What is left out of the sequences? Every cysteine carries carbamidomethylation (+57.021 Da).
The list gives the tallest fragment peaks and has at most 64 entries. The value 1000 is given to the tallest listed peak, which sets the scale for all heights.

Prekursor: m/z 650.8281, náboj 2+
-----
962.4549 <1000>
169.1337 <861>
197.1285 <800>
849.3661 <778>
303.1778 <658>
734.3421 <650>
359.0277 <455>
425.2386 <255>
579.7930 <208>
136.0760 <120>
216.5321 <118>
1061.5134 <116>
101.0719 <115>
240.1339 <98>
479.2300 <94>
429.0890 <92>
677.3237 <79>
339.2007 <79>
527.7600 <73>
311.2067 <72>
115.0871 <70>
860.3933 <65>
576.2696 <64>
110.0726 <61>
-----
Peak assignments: 303.1778 [y2 +QR] | 576.2696 [y5 +TGD] | 677.3237 [y6 +T] | 734.3421 [y7 +G] | 849.3661 [y8 +D] | 962.4549 [y9 +I] | 1061.5134 [y10 +V] | 579.7930 [y11++ +P] | 240.1339 [b3 +AAP] | 339.2007 [b4 +V] | 115.0871 [a2] | 311.2067 [a4] | 169.1337 [internal-PV-CO] | 197.1285 [internal-PV] | 425.2386 [internal-PVID] | 101.0719 [imm Q]
Proposed peptide: AAPVIDGTTGDQR
Match probability: 99%
Alternative assignments: none
PTMs: none | Theoretical neutral mass: 1299.6419 Da | Error: -0.2 ppm | Matched intensity: 85%

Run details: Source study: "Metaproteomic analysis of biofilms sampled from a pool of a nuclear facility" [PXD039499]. Sample conditions: organism: biofilm bacterial community (Sphingomonas, Caulobacter, Acidovorax); material: biofilm scraped from pool wall; setting: storage pool for radioactive materials in a nuclear facility. The protein sample was treated with trypsin for digestion. Measurements were performed with Q Exactive HF as the instrument.